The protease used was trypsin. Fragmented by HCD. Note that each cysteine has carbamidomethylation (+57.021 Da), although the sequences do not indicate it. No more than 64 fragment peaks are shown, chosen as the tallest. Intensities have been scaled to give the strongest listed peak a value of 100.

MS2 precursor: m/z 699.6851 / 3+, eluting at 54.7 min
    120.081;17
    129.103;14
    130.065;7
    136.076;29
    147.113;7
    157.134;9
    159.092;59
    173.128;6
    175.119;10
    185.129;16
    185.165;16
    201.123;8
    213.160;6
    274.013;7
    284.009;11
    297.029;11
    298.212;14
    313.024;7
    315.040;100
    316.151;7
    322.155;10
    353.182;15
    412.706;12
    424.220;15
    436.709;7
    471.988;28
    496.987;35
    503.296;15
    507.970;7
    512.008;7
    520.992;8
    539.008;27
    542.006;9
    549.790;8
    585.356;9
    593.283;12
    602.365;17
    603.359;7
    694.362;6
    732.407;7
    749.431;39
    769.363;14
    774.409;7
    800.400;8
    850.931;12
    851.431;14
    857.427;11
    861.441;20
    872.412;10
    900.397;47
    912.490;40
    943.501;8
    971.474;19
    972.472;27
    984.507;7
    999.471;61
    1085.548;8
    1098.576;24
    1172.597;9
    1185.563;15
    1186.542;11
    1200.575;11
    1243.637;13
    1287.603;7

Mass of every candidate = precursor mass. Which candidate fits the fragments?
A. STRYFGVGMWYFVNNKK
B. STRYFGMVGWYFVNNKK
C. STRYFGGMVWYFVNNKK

C, which is STRYFGGMVWYFVNNKK. Matching b and y ions: 10 for A, 10 for B and 12 for C.

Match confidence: 99%
Fragment annotation: immonium F 120.08 | y1-H2O+ 129.10 | immonium Y 136.08 | y1+ 147.11 | immonium W 159.09 | y4+ 503.30 | y8++ 549.79 | b10++ 593.28 | y5+ 602.37 | y6-NH3+ 732.41 | y6+ 749.43 | b7+ 769.36 | a8+ 872.41 | b8+ 900.40 | y7+ 912.49 | a9+ 971.47 | b9+ 999.47 | y8+ 1098.58 | b10+ 1185.56